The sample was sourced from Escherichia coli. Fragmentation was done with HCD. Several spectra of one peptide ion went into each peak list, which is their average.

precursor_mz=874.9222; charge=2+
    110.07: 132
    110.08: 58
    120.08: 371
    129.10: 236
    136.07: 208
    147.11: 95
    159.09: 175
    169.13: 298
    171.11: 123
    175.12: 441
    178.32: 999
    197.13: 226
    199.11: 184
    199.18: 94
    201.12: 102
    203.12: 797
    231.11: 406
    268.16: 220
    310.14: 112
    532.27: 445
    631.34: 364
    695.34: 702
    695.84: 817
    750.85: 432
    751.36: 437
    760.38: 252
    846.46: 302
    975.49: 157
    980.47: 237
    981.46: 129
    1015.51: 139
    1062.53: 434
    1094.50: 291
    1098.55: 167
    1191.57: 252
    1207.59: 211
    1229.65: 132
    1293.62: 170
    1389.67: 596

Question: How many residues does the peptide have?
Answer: Length: 15 residues.

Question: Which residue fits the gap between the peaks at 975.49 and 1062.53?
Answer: Peak-to-peak difference 87.04; matches serine (S), residue mass 87.03.

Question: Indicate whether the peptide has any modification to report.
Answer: No reportable modification.

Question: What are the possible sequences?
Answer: MVEPTESESKVELDR - 0.99

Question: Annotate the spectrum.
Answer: 695.84: y12^2 iso1, 203.12: a2, 695.34: y12^2, 1389.67: y12, 532.27: y4, 175.12: y1, 751.36: y13-H2O^2 iso1, 1062.53: y9, 750.85: y13-H2O^2, 231.11: b2, 846.46: y7, 1191.57: y10, 199.11: PT internal, 975.49: y8, 171.11: PT-CO internal